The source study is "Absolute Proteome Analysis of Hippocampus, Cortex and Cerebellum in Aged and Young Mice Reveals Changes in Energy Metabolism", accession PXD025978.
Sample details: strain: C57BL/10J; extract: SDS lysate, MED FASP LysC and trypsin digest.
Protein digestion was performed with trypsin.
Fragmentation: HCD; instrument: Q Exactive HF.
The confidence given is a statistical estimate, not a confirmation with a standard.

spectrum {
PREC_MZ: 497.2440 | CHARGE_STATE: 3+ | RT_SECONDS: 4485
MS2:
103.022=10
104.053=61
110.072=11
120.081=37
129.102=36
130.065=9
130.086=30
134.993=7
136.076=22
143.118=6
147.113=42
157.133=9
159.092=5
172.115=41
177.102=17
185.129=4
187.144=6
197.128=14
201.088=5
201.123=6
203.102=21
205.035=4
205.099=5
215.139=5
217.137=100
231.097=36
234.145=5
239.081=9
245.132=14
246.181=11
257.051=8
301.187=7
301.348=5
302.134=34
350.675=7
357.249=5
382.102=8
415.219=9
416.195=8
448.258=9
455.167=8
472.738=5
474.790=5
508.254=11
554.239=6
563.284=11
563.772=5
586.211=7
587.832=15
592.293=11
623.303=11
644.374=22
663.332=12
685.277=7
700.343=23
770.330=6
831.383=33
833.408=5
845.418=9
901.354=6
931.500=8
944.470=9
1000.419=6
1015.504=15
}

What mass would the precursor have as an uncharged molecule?
1488.710 Da. Working: subtract the proton mass 1.00728 from the m/z, then multiply by 3.

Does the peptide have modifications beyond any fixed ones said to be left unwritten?
No, there is none to report.

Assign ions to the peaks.
y1 = 147.113, y2 = 246.181, y4 = 448.258, y5 = 563.284, y6 = 700.343, y6^2 = 350.675, y7 = 831.383, y7^2 = 416.195, y8 = 944.470, y8^2 = 472.738, y9 = 1015.504, y9^2 = 508.254, y11^2 = 623.303, b2 = 245.132, y1-H2O = 129.102, y1-NH3 = 130.086, y10-H2O^2 = 563.772, a2 = 217.137, internal AI-CO = 157.133, internal AI = 185.129, internal LT-CO = 187.144, internal LT-H2O = 197.128, internal EA = 201.088, internal TE-CO = 203.102, internal LT = 215.139, internal TE = 231.097, internal TEA = 302.134, internal LTEA = 415.219, internal HDCV = 455.167, immonium M = 104.053, immonium H = 110.072

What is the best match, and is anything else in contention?
#1 MLTEAIMHDCVVK, near certain

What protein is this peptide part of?
Eukaryotic translation initiation factor 4 gamma 3 (Eif4g3, Q80XI3), residues 899 to 911 (shared; other genes: 1).

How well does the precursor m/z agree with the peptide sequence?
The theoretical m/z is 497.2452, which gives an error of -2.5 ppm.

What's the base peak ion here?
mz=217.137; ion=a2; description=the first 2 residues (ML), charge 1+, minus CO